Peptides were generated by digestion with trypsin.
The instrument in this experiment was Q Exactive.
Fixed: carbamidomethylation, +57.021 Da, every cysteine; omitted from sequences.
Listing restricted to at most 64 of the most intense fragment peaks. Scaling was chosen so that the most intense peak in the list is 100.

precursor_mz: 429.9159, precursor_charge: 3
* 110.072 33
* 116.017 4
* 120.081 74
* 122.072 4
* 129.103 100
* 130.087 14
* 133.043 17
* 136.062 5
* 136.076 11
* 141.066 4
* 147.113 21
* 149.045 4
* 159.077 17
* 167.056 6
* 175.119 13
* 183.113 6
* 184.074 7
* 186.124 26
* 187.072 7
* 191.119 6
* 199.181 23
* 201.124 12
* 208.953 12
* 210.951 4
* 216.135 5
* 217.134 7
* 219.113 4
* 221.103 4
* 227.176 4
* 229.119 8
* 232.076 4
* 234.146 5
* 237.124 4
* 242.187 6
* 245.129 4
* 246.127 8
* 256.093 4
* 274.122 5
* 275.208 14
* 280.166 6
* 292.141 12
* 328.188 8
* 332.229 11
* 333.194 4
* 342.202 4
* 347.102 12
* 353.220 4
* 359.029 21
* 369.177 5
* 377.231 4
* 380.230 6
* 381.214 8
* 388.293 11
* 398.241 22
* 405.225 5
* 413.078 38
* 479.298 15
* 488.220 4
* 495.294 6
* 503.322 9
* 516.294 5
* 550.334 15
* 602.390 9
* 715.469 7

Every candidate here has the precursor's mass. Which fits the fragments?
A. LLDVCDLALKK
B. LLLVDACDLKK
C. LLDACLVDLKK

Pick C, LLDACLVDLKK. Ion types: b and y; matched: 5 for A, 5 for B and 8 for C.

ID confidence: 0.99
Assignments: 129.103 -> y1-H2O, 130.087 -> y1-NH3, 133.043 -> immonium C(cam), 147.113 -> y1, 199.181 -> a2, 227.176 -> b2, 275.208 -> y2, 342.202 -> b3, 388.293 -> y3, 503.322 -> y4, 602.390 -> y5, 715.469 -> y6